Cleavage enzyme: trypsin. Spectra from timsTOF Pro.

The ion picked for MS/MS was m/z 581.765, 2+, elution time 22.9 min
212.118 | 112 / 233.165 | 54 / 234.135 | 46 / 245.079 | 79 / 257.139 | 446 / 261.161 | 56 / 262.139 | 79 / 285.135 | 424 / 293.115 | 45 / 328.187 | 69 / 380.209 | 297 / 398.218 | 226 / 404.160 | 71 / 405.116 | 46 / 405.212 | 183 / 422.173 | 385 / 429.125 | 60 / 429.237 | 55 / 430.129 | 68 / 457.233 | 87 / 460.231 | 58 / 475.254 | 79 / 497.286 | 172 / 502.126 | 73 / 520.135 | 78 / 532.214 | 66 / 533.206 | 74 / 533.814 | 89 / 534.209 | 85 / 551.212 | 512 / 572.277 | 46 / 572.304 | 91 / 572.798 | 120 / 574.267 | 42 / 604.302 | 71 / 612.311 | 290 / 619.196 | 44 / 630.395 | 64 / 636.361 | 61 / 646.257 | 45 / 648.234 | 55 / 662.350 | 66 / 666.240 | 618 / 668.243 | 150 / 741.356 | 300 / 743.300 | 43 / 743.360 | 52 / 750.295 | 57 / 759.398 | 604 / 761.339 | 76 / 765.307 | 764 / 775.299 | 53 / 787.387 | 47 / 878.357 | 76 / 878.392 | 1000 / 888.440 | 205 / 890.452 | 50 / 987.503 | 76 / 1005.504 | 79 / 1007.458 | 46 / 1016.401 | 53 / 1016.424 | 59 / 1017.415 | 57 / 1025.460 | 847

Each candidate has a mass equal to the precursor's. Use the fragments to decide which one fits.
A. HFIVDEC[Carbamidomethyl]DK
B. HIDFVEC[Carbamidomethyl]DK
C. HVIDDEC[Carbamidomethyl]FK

Option A.

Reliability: 99%
Peak identities: internal FI-CO 233.17; a2 257.14; internal FI 261.16; y2 262.14; b2 285.14; internal IVD 328.19; b3-H2O 380.21; b3 398.22; y3-H2O 404.16; y3 422.17; internal FIVD 475.25; b4 497.29; internal DEC[Carbamidomethyl]D 520.14; y4-H2O 533.21; y4 551.21; b5 612.31; y5-H2O 648.23; y5 666.24; b6 741.36; y6 765.31; y7 878.39; y8-H2O 1007.46; y8 1025.46